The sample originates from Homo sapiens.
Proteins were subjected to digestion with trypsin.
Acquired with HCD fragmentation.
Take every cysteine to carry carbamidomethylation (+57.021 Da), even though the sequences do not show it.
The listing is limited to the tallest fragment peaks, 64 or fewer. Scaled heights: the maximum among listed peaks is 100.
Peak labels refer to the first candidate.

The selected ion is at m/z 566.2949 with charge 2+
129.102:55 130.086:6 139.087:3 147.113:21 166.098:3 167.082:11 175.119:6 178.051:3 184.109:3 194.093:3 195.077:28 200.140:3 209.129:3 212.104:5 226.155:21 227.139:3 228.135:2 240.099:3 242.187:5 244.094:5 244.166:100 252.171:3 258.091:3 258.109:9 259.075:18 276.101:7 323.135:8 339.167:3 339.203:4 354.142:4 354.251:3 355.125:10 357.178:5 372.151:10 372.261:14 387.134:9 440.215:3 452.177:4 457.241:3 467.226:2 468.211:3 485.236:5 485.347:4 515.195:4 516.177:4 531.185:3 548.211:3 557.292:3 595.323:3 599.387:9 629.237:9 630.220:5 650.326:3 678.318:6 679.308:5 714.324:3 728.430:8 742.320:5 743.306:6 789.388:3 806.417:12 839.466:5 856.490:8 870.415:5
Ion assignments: 147.113 -> y1 | 244.166 -> y2 | 372.261 -> y3 | 485.347 -> y4 | 599.387 -> y5 | 728.430 -> y6 | 856.490 -> y7 | 276.101 -> b2 | 129.102 -> y1-H2O | 130.086 -> y1-NH3 | 226.155 -> y2-H2O | 227.139 -> y2-NH3 | 354.251 -> y3-H2O | 839.466 -> y7-NH3 | 212.104 -> b2-CH4SO | 258.091 -> b2-H2O | 259.075 -> b2-NH3 | 387.134 -> b3-NH3 | 515.195 -> b4-H2O | 516.177 -> b4-NH3 | 629.237 -> b5-H2O | 630.220 -> b5-NH3 | 742.320 -> b6-H2O | 743.306 -> b6-NH3 | 870.415 -> b7-H2O | 557.292 -> p-H2O^2 | 200.140 -> int. NL-CO | 228.135 -> int. NL | 240.099 -> int. QE-H2O | 242.187 -> int. LK | 244.094 -> int. EN | 258.109 -> int. QE | 339.167 -> int. ENL-H2O | 354.142 -> int. QEN-H2O | 357.178 -> int. ENL | 372.151 -> int. QEN | 485.236 -> int. QENL
First choice: QM(ox)QENLKPK
Match confidence: confident
Other possibilities: none
Modifications: oxidation on M2; Chemical formula: C47H82N14O16S; Share of listed intensity explained: 74%; Protein: Protein-tyrosine kinase 2-beta (PTK2B, Q14289); Species: Homo sapiens; Measured neutral mass: 1130.575 Da